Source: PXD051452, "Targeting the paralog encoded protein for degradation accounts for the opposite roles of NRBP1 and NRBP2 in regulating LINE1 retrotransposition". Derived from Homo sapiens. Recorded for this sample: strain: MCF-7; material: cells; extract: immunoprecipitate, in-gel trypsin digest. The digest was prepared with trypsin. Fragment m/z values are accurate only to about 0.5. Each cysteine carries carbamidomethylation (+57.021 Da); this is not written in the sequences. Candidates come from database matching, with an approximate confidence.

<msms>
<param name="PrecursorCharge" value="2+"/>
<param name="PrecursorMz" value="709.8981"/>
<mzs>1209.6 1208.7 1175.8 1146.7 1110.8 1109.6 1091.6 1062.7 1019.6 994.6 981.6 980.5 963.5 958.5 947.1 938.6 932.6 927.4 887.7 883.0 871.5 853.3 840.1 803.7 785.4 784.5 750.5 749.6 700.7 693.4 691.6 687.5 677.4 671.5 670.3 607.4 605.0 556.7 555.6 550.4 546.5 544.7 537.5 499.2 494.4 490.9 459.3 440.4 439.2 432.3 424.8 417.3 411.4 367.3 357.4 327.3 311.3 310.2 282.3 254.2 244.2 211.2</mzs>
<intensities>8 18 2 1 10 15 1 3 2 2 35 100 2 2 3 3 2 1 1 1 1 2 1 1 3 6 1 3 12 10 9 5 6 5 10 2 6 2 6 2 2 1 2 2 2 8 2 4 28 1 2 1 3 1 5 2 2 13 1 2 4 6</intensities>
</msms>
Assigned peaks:
* 211.2 = b(2)
* 244.2 = y(2)
* 310.2 = b(3)
* 357.4 = y(3)
* 411.4 = a(4)
* 439.2 = b(4)
* 440.4 = b(4) 13C
* 490.9 = y(9) 2+
* 605.0 = y(11) 2+
* 670.3 = y(6)
* 671.5 = y(6) 13C
* 700.7 = p-H2O 2+
* 749.6 = b(7)
* 750.5 = b(7) 13C
* 784.5 = y(7)
* 785.4 = y(7) 13C
* 963.5 = y(9)-NH3
* 980.5 = y(9)
* 981.6 = y(9) 13C
* 1062.7 = b(10)
* 1109.6 = y(10)
* 1110.8 = y(10) 13C
* 1175.8 = b(11)
* 1208.7 = y(11)
* 1209.6 = y(11) 13C
Best candidate: (+26)-IAVEPVNPSELPK
Est. probability: 85%
Alternatives: none of these (prob. 15%)
Mods: an acetaldehyde adduct on the N-terminus
Monoisotopic mass: 1417.7817 Da
Explained intensity: 77%
From protein: 116 kDa U5 small nuclear ribonucleoprotein component (EFTUD2, Q15029)
Location: 590-602
Precursor neutral mass: 1417.782 Da
Order not fixed by the main ion series: I1-A2, P5-V6, P8-E10, P12-K13